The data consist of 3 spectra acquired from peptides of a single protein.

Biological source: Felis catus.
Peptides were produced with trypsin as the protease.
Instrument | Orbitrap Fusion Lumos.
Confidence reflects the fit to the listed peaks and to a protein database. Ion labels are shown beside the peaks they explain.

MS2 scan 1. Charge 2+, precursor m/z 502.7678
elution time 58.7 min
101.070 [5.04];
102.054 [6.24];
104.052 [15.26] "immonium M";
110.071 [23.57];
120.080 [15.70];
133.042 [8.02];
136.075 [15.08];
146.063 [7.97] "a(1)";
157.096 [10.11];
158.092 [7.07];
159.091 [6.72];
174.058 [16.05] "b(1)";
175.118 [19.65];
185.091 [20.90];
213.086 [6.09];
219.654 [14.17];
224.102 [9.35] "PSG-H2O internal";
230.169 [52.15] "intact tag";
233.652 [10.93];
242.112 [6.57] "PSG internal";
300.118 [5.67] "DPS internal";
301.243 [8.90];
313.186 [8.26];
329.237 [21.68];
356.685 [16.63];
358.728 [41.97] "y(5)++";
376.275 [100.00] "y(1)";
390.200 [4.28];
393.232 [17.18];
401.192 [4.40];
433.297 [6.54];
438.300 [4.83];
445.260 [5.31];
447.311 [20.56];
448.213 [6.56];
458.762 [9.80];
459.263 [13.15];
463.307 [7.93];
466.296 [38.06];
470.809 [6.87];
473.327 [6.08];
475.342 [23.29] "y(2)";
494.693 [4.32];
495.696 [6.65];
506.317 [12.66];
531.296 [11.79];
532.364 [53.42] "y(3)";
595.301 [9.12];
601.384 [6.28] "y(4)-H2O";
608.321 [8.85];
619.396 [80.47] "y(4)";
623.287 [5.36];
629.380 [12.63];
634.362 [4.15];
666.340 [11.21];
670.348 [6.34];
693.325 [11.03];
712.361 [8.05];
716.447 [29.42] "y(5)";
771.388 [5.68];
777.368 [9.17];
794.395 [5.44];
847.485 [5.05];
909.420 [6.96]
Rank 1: (+42.01)-MDPSGVK(+229.16) (0.99)

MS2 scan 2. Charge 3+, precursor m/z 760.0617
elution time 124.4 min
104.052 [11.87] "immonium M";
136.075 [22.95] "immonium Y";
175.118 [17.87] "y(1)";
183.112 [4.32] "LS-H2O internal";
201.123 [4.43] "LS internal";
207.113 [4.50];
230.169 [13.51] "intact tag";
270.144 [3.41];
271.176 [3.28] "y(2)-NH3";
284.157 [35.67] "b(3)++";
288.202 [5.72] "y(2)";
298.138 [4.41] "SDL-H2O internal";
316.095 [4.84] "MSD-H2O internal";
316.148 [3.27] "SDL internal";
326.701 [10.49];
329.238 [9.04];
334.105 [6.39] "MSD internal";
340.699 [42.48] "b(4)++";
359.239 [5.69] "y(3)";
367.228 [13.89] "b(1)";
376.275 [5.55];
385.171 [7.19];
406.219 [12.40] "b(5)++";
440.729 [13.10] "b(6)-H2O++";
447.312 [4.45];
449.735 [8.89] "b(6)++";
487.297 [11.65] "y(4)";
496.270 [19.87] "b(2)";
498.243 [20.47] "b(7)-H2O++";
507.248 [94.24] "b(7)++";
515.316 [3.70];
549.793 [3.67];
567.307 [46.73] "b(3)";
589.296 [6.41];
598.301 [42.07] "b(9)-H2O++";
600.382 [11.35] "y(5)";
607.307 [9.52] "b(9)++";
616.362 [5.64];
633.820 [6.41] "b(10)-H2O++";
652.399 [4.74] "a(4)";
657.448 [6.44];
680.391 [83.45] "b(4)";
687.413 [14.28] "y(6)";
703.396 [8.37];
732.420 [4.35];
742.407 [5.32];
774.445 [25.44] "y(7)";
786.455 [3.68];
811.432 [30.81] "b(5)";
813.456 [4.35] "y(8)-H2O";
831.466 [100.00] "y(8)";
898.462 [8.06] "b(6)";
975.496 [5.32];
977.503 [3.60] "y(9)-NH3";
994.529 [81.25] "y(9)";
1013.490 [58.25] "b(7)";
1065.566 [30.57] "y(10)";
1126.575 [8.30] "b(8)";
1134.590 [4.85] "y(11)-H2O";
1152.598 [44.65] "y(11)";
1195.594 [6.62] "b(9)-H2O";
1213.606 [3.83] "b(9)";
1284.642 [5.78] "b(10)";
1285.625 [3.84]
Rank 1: (+229.16)-HEALMSDLSAYGSSIQALR (0.99)

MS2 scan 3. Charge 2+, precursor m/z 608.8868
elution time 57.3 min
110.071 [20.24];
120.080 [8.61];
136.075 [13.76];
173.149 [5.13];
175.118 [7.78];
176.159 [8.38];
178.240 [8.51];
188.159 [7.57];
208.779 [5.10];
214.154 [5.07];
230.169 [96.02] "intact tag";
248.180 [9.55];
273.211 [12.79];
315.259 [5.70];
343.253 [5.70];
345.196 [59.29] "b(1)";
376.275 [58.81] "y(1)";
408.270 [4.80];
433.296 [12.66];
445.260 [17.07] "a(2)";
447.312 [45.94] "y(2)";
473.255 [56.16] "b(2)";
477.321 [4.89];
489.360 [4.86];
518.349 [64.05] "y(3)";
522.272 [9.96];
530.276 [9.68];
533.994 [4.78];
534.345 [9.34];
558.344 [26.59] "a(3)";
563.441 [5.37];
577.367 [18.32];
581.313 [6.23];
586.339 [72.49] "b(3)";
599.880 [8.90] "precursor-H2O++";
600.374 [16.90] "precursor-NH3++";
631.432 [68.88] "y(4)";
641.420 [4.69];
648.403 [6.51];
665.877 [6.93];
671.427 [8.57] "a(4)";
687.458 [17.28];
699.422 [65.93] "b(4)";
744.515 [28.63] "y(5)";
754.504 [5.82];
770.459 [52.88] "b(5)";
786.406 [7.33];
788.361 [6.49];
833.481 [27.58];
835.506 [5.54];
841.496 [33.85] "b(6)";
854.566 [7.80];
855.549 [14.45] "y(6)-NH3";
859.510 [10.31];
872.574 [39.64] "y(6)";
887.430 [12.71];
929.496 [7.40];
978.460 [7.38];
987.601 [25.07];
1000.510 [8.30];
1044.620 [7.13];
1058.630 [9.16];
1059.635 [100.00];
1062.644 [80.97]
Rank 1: (+229.16)-DQLLAAK(+229.16) (0.99)

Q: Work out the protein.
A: Spectrin alpha, non-erythrocytic 1 (SPTAN1, A0ABI8AFI9).